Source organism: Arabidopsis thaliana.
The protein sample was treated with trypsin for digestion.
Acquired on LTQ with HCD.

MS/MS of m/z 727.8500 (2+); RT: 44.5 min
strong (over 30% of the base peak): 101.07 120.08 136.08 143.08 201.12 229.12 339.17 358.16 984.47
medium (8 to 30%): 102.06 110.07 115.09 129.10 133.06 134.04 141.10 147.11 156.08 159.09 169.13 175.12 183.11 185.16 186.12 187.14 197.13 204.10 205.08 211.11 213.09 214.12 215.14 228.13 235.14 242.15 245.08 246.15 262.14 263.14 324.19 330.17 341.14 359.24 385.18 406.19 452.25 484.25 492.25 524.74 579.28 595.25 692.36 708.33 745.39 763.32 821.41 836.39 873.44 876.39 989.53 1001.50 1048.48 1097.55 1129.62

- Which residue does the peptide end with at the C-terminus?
  K, lysine.

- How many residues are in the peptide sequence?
  12 amino acid residues.

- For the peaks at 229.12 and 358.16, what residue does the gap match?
  The peaks are 129.04 apart, matching glutamate (E) with residue mass 129.04.

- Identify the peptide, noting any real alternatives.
  1) IDEIYELSMVDK [probable]

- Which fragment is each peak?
  147.11 is y1 +K | 262.14 is y2 +D | 492.25 is y4 +MV | 579.28 is y5 +S | 692.36 is y6 +L | 821.41 is y7 +E | 984.47 is y8 +Y | 1097.55 is y9 +I | 229.12 is b2 +ID | 358.16 is b3 +E | 129.10 is y1-18 | 211.11 is b2-18 | 201.12 is a2 | 330.17 is a3 | 102.06 is immonium E | 136.08 is immonium Y

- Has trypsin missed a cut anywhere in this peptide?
  Zero missed sites.